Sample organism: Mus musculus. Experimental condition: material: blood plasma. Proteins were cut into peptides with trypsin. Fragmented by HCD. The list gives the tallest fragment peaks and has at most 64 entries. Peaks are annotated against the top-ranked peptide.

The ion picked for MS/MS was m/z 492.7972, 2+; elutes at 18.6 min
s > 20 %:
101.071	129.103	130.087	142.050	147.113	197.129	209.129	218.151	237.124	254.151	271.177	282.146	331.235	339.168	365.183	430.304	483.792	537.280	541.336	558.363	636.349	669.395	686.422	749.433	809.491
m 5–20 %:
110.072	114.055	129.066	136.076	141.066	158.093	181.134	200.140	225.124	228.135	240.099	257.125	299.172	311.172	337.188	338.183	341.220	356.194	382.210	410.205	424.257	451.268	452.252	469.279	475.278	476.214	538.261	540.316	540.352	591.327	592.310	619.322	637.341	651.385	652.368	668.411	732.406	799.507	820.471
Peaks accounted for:
147.113 → y1
218.151 → y2
331.235 → y3
430.304 → y4
558.363 → y5
686.422 → y6
799.507 → y7
299.172 → b2
129.103 → y1-18
130.087 → y1-17
200.140 → y2-18
541.336 → y5-17
669.395 → y6-17
282.146 → b2-17
410.205 → b3-17
537.280 → b4-18
538.261 → b4-17
636.349 → b5-18
749.433 → b6-18
820.471 → b7-18
158.093 → a1
271.177 → a2
483.792 → prec-18(2+)
228.135 → int. QV
257.125 → int. QQ
341.220 → int. QVI
356.194 → int. QQV
469.279 → int. LQQV
101.071 → imm Q
ID: (cam)-QLQQVIAK
Reliability: toss-up, 55%
Alternative assignments: another sequence or form (toss-up, 45%)
Precursor neutral mass: 983.580 Da